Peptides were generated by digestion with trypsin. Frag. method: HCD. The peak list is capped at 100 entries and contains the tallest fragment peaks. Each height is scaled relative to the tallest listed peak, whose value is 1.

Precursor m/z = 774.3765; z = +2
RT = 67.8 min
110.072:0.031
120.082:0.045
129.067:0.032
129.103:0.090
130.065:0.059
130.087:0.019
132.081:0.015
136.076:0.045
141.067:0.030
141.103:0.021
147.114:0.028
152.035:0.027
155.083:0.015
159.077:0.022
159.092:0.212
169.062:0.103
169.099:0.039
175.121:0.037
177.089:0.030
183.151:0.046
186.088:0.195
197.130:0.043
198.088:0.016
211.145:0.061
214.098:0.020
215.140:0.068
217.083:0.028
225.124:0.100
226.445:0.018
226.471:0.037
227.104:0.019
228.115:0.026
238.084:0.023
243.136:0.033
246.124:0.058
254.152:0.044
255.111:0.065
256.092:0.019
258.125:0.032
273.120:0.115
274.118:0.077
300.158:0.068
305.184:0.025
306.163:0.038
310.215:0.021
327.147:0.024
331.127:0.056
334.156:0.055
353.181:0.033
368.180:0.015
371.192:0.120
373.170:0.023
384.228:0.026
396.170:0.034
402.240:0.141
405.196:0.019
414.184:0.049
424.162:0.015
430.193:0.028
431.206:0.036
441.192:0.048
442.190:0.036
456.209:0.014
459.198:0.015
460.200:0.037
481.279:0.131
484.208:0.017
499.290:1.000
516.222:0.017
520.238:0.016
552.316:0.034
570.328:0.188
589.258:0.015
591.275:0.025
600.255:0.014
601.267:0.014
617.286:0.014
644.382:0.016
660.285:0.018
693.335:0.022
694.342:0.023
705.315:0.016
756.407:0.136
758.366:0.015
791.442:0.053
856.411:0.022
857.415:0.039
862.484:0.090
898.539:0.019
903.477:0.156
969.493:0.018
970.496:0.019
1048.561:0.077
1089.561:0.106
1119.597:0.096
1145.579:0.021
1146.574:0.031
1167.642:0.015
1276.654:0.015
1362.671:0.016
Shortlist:
* GQSWWFWAPPGTK (confident)
PTMs: none
Share of listed intensity explained: 63%
Order not fixed by the main ion series: G1-Q2, G11-T12
Labelled peaks: 147.114: y1 | 305.184: y3 | 402.240: y4 | 499.290: y5 | 570.328: y6 | 756.407: y7 | 903.477: y8 | 1089.561: y9 | 1362.671: y11 | 186.088: b2 | 273.120: b3 | 459.198: b4 | 129.103: y1-H2O | 130.087: y1-NH3 | 384.228: y4-H2O | 481.279: y5-H2O | 552.316: y6-H2O | 169.062: b2-NH3 | 255.111: b3-H2O | 256.092: b3-NH3 | 441.192: b4-H2O | 431.206: a4 | 141.067: internal-GT-H2O | 141.103: internal-AP-CO | 155.083: internal-PG | 159.077: internal-GT | 169.099: internal-AP | 246.124: internal-SW-CO | 258.125: internal-WA | 274.118: internal-SW | 306.163: internal-WF-CO | 334.156: internal-WF | 373.170: internal-WW | 405.196: internal-FWA | 442.190: internal-SWW-H2O | 460.200: internal-SWW | 520.238: internal-WWF | 591.275: internal-WFWA | 120.082: Imm-F | 159.092: Imm-W